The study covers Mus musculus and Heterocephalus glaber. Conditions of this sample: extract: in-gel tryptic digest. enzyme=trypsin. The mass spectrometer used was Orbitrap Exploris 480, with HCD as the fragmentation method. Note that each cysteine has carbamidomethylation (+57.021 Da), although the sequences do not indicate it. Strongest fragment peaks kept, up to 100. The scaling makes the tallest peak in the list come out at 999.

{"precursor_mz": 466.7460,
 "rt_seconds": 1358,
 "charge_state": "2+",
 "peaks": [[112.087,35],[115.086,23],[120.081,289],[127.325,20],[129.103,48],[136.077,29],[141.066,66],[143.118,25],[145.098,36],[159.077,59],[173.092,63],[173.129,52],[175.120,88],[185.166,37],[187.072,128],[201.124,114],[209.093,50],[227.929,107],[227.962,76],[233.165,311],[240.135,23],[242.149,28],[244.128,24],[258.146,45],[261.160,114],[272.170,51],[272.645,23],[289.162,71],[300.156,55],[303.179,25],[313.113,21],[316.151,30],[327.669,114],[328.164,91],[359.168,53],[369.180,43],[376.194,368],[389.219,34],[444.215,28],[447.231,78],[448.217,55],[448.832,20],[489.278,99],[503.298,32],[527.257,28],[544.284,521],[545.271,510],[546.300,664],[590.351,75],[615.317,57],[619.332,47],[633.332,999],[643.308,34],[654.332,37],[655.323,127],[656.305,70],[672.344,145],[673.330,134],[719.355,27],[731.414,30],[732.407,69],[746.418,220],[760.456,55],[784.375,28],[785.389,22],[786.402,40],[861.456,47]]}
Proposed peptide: ADLSGISGGR, 99%
Mods: none; Bonds covered: 7 of 9; Source protein: Leukocyte elastase inhibitor (SERPINB1, G5BKF2); Position in protein: 300-309; Taxon: Heterocephalus glaber; Precursor neutral mass: 931.477 Da
Interpreted peaks: 112.087 [imm(R-NH3)] | 159.077 [a(2)] | 173.129 [int(LS-CO)] | 175.120 [y(1)] | 187.072 [b(2)] | 201.124 [int(LS)] | 240.135 [int(LSG-H2O)] | 258.146 [int(LSG)] | 289.162 [y(3)] | 300.156 [b(3)] | 316.151 [int(DLS)] | 359.168 [y(4)-NH3] | 369.180 [b(4)-H2O] | 376.194 [y(4)] | 444.215 [b(5)] | 489.278 [y(5)] | 546.300 [y(6)] | 615.317 [y(7)-H2O] | 633.332 [y(7)] | 746.418 [y(8)]
Looks chimeric with: FLQPGSQR, charge 2, m/z 466.75; its peaks: 261.160 [b(2)] | 303.179 [y(2)] | 389.219 [b(3)] | 447.231 [y(4)] | 544.284 [y(5)] | 672.344 [y(6)]